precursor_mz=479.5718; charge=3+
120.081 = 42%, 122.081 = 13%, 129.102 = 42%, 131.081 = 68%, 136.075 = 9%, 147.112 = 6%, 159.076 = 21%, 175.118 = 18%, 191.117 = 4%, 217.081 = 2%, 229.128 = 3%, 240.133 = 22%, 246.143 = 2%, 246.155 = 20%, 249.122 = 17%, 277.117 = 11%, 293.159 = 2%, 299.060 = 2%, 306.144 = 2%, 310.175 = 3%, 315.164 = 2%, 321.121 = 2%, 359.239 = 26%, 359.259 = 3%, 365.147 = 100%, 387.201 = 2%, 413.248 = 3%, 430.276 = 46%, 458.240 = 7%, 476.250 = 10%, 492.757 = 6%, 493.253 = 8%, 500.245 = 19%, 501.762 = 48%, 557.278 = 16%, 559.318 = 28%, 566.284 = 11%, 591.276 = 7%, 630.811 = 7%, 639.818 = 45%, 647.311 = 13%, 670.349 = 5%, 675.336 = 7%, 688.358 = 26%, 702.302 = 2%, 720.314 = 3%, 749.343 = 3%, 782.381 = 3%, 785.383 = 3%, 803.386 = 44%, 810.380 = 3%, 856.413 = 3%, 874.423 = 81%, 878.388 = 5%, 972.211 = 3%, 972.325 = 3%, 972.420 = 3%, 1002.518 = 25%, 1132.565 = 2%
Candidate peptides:
1. SAFEKADEEALAR - 0.99
Elemental formula: C61H97N17O23
Mass error: -0.5 ppm
Matched intensity: 70%
Cleavages seen: 12 of 12
Stretches of unproven order: none
Explained peaks:
120.08: immonium F
131.08: a2
159.08: b2
175.12: y1
229.13: y2-NH3
246.16: y2
249.12: internal-FE-CO
277.12: internal-FE
306.14: b3
315.16: internal-KAD
359.24: y3
413.25: y4-NH3
430.28: y4
476.25: internal-AFEK
492.76: y9-H2O++
493.25: y9-NH3++
501.76: y9++
557.28: y10-H2O++
559.32: y5
566.28: y10++
630.81: y11-H2O++
639.82: y11++
670.35: y6-H2O
675.34: y12++
688.36: y6
749.34: b7
785.38: y7-H2O
803.39: y7
856.41: y8-H2O
874.42: y8
878.39: b8
1002.52: y9

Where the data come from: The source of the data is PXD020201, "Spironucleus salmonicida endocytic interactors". The sample was sourced from Spironucleus salmonicida. Experimental condition: extract: native anti-HA co-immunoprecipitation eluate. Digestion: trypsin. Tandem mass spectra were obtained on Orbitrap Fusion Lumos.